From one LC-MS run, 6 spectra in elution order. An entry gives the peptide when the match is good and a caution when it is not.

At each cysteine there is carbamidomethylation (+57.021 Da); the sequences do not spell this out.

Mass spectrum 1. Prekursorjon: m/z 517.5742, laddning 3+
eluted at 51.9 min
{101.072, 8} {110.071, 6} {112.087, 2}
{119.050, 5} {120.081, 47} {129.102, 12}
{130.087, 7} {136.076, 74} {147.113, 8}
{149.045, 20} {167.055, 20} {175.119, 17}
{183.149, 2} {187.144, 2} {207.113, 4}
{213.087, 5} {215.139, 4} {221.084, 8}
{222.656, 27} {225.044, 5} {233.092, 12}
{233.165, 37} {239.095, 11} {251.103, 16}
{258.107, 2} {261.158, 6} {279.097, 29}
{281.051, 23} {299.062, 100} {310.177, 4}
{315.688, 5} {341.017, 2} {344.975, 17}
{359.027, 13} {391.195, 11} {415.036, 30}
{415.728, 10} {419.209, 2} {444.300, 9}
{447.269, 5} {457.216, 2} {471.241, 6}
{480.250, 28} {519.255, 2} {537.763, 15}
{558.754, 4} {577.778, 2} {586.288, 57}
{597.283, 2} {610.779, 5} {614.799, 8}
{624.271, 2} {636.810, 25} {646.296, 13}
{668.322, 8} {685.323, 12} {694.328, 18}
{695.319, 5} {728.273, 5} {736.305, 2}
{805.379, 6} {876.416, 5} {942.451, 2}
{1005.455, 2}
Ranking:
  YDTPDEAEADVR[Methyl]R | 85%
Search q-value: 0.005
Order taken from the database: A7-E8, A9-D10, V11-R12
Matched peaks: 136.076: immonium Y; 586.288: y10++; 279.097: b2+; 480.250: y8++; 222.656: y3++; 636.810: y11++; 694.328: y12++; 175.119: y1+; 251.103: a2+; 537.763: y9++; 685.323: y12-H2O++; 391.195: y10+++; 415.728: y7++; 444.300: y3+; 471.241: y8-H2O++; 213.087: internal PD; 315.688: y5++; 577.778: y10-NH3++; 112.087: immonium R-NH3

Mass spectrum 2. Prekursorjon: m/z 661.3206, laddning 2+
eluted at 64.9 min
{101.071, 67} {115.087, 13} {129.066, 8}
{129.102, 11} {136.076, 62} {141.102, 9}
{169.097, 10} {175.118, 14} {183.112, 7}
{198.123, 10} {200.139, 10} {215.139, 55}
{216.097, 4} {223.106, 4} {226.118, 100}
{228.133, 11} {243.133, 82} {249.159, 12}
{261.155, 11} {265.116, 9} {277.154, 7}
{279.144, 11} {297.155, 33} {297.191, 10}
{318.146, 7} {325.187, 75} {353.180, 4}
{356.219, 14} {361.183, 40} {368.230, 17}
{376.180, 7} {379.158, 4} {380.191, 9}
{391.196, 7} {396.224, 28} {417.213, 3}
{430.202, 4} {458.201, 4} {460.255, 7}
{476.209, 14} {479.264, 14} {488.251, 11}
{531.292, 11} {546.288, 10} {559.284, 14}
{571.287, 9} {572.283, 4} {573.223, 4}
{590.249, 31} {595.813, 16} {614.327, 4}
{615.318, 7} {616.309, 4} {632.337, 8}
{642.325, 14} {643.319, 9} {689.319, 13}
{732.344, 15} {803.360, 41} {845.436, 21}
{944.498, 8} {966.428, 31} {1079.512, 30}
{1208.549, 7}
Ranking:
  IELYNVNN[Deamidated]GER | 99%
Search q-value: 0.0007
Order taken from the database: G9-E10
Matched peaks: 243.133: b2+; 136.076: immonium Y; 215.139: a2+; 803.360: y7+; 361.183: y3+; 590.249: y5+; 966.428: y8+; 1079.512: y9+; 476.209: y4+; 175.118: y1+; 356.219: b3+; 689.319: y6+; 391.196: internal LYN; 615.318: b5-H2O+; 1208.549: y10+; 573.223: y5-NH3+; 458.201: y4-H2O+

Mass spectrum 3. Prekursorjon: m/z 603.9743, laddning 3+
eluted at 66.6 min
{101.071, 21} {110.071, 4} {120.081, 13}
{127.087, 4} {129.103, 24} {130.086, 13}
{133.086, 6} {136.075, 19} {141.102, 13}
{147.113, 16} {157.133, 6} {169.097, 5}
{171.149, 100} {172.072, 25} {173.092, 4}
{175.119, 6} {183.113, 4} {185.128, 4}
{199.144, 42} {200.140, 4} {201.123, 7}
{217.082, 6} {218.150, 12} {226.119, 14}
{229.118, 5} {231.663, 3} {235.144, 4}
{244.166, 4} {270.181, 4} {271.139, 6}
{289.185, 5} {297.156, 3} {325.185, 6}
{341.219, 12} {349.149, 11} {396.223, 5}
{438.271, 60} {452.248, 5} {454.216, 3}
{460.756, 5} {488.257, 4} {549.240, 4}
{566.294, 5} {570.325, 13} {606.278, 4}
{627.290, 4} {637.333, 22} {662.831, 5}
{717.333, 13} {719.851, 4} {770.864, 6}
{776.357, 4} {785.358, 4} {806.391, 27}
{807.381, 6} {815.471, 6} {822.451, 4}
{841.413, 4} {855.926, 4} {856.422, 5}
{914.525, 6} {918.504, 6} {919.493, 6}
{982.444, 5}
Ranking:
  VVATDAQQGPALANYAAK with a sodium ion in place of a proton (+21.982 Da) (unlocalised) | 90%
Matched peaks: 171.149: a2+; 199.144: b2+; 806.391: y16++; 129.103: y1-H2O+; 637.333: y6+; 101.071: immonium Q; 136.075: immonium Y; 147.113: y1+; 226.119: internal GPA; 130.086: y1-NH3+; 141.102: internal PA-CO; 218.150: y2+; 349.149: internal ANY; 201.123: y2-NH3+; 770.864: y15++; 157.133: internal AL-CO; 918.504: y9+; 856.422: y17++ M+1; 169.097: internal PA; 566.294: y5+; 452.248: y4+; 289.185: y3+; 200.140: y2-H2O+; 270.181: b3+; 855.926: y17++; 173.092: internal AT; 185.128: internal AL

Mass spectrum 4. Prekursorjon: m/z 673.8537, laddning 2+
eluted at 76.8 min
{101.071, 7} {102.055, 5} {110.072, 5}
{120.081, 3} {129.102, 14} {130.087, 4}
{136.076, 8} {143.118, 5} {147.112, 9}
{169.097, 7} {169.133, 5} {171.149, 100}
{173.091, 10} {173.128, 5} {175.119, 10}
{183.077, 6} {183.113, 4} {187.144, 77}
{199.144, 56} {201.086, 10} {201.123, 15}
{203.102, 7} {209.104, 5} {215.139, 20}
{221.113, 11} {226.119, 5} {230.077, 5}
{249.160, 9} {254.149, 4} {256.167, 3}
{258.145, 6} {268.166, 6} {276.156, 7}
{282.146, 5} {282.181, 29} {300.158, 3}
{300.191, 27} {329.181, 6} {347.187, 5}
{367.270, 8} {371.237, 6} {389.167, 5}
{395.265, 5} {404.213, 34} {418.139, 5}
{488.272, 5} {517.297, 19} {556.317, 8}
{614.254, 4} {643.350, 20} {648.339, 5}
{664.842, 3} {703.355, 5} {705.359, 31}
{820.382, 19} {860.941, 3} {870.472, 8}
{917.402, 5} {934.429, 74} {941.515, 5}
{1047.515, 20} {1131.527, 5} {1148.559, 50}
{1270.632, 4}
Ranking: none found

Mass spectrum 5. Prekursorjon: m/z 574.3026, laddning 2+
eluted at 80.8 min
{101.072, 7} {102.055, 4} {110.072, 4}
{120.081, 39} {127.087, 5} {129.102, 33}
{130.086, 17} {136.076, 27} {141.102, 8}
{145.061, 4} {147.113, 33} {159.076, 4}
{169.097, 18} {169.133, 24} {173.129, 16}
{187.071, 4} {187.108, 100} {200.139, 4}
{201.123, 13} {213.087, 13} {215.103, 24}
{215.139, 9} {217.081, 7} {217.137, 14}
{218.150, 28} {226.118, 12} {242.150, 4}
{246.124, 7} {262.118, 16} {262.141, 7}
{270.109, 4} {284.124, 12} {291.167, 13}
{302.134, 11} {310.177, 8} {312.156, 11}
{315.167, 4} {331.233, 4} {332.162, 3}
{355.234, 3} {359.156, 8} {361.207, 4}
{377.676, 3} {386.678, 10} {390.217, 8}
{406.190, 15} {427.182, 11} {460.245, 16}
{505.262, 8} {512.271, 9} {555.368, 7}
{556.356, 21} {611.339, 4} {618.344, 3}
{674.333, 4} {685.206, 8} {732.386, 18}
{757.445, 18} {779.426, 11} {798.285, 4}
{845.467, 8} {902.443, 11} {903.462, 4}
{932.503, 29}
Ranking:
  DVSLNLVDGSK with an M+1 precursor | 99%
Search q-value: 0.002
Order taken from the database: D1-V2, G9-S10
Matched peaks: 187.108: a2+; 147.113: y1+; 129.102: y1-H2O+; 932.503: y9+; 215.103: b2+; 732.386: y7+; 130.086: y1-NH3+; 406.190: y4+; 291.167: y3+; 284.124: b3-H2O+; 302.134: b3+; 359.156: internal VDGS; 845.467: y8+; 505.262: y5+; 315.167: internal SLN; 618.344: y6+

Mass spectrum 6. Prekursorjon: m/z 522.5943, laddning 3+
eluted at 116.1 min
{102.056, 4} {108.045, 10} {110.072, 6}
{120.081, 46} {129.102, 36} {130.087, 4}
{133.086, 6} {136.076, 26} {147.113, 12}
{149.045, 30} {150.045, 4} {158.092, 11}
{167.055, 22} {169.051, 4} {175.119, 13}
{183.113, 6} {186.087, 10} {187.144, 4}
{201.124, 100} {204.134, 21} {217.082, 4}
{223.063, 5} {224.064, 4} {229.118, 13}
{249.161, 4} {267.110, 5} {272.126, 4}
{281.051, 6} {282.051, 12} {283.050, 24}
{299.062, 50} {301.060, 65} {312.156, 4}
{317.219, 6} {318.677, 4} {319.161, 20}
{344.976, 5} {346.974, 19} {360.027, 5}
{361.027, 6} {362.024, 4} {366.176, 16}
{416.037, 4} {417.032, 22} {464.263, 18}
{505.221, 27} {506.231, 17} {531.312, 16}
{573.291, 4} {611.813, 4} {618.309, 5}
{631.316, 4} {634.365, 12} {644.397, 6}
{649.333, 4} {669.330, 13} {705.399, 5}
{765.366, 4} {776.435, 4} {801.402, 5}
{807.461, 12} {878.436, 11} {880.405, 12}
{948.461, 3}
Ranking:
  DLDTLKDFIGEN[Deamidated]GK | 99%
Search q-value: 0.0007
Order taken from the database: D1-L2, T4-K6, G10-E11
Matched peaks: 201.124: a2+; 120.081: immonium F; 129.102: y1-H2O+; 505.221: y5+; 204.134: y2+; 319.161: y3+; 669.330: y12++; 229.118: b2+; 147.113: y1+; 880.405: y8+; 618.309: y6+; 801.402: b7+; 102.056: immonium E; 765.366: y7+; 130.087: y1-NH3+; 611.813: y11++; 948.461: b8+

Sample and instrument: Enzymatic digestion was performed using trypsin. Spectra were recorded on Q Exactive HF using HCD fragmentation.